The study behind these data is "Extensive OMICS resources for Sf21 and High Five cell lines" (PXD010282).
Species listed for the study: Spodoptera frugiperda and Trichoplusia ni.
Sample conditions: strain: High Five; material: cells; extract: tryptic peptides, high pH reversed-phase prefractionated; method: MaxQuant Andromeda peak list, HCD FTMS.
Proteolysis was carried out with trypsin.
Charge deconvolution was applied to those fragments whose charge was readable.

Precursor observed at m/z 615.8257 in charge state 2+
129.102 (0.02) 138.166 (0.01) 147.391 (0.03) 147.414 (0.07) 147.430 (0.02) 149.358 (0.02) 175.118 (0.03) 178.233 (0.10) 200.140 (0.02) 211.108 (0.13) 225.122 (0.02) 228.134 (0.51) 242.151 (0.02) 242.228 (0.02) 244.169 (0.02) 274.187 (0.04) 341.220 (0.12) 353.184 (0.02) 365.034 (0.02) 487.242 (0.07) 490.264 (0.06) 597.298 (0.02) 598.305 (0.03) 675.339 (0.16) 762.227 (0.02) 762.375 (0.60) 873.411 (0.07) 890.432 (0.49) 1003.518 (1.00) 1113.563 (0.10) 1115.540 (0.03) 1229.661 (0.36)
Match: VQLQSGQSEVR (0.99)
Elemental formula: C50H87N17O19 | Calculated mass: 1229.6364 Da | Precursor mass error: +0.4 ppm | Explained intensity: 79% | Bonds covered: 7 of 10 | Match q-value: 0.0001 | Stretches of unproven order: V1-Q2, G6-Q7, S8-E9
Ions assigned: {"y1": 175.118, "a2": 200.140, "b2-NH3": 211.108, "b2": 228.134, "internal-QL": 242.151, "y2": 274.187, "b3": 341.220, "y4": 490.264, "y6": 675.339, "y7": 762.375, "y8-NH3": 873.411, "y8": 890.432, "y9": 1003.518, "y10-H2O": 1113.563}